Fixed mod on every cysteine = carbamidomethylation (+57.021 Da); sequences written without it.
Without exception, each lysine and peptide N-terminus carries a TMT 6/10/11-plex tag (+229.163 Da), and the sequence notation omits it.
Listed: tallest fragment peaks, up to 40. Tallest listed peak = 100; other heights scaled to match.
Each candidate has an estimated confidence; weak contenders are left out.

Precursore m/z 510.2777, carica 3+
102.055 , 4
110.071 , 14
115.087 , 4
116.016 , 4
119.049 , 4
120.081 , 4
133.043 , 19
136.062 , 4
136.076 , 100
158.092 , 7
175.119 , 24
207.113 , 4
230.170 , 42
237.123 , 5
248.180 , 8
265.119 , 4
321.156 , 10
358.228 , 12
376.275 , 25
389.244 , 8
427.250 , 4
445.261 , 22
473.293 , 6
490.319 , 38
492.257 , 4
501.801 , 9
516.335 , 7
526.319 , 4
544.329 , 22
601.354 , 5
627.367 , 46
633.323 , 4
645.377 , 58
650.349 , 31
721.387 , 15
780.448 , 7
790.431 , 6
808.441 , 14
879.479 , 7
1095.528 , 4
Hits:
  QSVTYACNK: 0.99
Calculated mass: 1527.8121 Da
Intensity explained: 80%
Backbone bonds with an ion: 8 of 8
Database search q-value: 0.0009
Species: Homo sapiens
Residues the ladder does not order: none
Peak identities: {"136.076": "immonium Y", "645.377": "b4", "627.367": "b4-H2O", "230.170": "cleaved tag", "490.319": "y2", "650.349": "y3", "376.275": "y1", "544.329": "b3", "445.261": "b2", "133.043": "immonium C(cam)", "721.387": "y4", "808.441": "b5", "358.228": "b1", "516.335": "a3", "879.479": "b6", "780.448": "a5", "790.431": "b5-H2O", "473.293": "y2-NH3", "237.123": "internal-TY-CO", "265.119": "internal-TY", "526.319": "b3-H2O", "633.323": "y3-NH3", "427.250": "b2-H2O"}

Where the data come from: This one is from Homo sapiens. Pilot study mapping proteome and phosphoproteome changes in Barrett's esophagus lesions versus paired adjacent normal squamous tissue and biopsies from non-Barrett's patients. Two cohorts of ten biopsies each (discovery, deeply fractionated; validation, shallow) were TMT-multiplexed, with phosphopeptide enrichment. Conditions of this sample: material: esophageal biopsy; multiplexed: Barrett's esophagus, paired adjacent normal and non-Barrett's control biopsies. Digested with trypsin. The spectra were recorded on Q Exactive HF-X. The software merged each recognised isotope cluster into one peak at charge 1.